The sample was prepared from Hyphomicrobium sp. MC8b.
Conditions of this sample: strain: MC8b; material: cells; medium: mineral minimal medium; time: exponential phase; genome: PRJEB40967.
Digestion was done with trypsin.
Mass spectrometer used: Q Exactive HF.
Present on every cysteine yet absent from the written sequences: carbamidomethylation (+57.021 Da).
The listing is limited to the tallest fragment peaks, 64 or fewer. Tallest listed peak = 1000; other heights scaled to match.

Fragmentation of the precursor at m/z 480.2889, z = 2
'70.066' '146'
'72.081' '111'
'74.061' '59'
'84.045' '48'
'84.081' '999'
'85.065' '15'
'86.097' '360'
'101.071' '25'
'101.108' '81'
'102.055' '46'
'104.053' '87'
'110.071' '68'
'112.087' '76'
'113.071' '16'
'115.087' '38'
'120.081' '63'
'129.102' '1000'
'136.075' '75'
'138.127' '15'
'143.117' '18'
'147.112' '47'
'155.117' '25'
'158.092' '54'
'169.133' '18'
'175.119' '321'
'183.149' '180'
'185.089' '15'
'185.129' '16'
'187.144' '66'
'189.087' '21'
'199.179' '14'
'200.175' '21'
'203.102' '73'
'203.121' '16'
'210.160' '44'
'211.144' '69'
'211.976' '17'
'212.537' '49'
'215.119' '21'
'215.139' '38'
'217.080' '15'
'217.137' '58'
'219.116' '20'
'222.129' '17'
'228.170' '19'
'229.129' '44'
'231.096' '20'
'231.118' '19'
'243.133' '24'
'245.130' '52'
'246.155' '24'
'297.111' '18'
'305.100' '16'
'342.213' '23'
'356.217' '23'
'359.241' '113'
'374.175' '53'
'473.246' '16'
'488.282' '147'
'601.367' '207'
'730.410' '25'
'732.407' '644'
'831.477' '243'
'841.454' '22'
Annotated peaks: 175.119: y1, 246.155: y2, 359.241: y3, 488.282: y4, 601.367: y5, 732.407: y6, 831.477: y7, 228.170: b2, 158.092: y1-NH3, 229.129: y2-NH3, 342.213: y3-NH3, 210.160: b2-H2O, 211.144: b2-NH3, 101.108: a1, 200.175: a2, 185.129: int(LA), 203.121: int(VM-CO), 215.139: int(LE-CO), 217.137: int(ML-CO), 231.118: int(VM), 243.133: int(LE), 245.130: int(ML), 356.217: int(LEL), 374.175: int(MLE), 473.246: int(VMLE), 72.081: imm. V, 84.045: imm. E-H2O, 84.081: imm. K-NH3, 86.097: imm. L/I, 102.055: imm. E, 104.053: imm. M, 112.087: imm. R-NH3
Top candidate: KVMLELAR
Probability correct: 99%
Formula: C42H78N12O11S | Calculated mass: 958.5634 Da | Mass error: -0.1 ppm | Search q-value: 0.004